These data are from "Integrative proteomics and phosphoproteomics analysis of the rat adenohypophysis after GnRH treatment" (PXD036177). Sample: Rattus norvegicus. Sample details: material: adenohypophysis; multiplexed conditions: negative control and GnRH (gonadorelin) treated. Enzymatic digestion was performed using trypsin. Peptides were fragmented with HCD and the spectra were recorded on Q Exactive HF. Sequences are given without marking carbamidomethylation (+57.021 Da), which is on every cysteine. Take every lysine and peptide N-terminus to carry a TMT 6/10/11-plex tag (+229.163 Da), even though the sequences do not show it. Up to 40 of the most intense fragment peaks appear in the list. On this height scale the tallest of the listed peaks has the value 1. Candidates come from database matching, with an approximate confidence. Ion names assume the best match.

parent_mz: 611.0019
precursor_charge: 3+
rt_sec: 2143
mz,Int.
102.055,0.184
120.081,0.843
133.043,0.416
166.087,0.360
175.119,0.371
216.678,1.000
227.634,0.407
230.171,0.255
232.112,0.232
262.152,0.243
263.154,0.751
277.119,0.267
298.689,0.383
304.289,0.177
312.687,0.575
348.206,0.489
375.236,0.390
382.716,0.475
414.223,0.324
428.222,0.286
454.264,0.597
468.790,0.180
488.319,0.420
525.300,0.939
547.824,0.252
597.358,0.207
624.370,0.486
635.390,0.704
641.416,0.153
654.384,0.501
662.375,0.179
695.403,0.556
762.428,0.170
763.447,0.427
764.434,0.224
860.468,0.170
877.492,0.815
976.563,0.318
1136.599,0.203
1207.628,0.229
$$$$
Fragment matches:
imm F	120.081
imm C(cam)	133.043
y1	175.119
b2++	227.634
whole tag	230.171
y2	262.152
b3++	263.154
b4++	312.687
b5++	348.206
y3	375.236
b6++	428.222
b2	454.264
y4	488.319
b3	525.300
b4	624.370
y5	635.390
b5	695.403
y6	763.447
y7-NH3	860.468
y7	877.492
y8	976.563
y9	1136.599
y10	1207.628
Putative IDs: {"SHAVACVNQFIISR": "very strong, 99%"}
Mods: only the fixed ones | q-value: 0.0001 | Taxon: Rattus norvegicus | Order not shown by the fragments: S1-H2